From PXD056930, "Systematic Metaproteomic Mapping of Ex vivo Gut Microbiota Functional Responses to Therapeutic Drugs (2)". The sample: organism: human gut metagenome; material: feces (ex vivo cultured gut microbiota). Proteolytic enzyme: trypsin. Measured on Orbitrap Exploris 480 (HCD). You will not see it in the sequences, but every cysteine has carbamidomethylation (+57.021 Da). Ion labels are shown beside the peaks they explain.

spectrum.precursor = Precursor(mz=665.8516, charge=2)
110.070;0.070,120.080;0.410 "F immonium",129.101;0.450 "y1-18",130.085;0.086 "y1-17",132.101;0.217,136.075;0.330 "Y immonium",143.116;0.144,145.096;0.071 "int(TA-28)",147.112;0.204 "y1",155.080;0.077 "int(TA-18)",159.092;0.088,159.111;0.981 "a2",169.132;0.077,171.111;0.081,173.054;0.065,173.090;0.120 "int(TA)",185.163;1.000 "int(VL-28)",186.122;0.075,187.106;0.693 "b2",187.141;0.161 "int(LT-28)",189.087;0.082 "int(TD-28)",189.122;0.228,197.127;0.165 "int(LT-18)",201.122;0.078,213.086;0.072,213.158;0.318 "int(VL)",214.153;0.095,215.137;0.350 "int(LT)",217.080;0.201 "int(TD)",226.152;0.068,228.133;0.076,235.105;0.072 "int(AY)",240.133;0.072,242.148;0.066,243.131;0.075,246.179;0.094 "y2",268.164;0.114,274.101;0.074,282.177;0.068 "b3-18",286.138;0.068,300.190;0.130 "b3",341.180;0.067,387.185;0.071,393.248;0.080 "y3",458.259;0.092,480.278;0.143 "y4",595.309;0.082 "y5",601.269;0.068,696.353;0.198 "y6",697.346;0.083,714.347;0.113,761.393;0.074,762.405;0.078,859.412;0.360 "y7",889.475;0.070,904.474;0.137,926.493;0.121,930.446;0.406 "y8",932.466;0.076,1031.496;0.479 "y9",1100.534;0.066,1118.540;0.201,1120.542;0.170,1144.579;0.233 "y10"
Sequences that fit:
1. SVLTAYTDSFVK | 99%
Elemental formula: C61H95N13O20 | Error: +5.3 ppm | Intensity explained: 70% | Bond coverage: 10 of 11 | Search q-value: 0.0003 | Precursor neutral mass: 1329.689 Da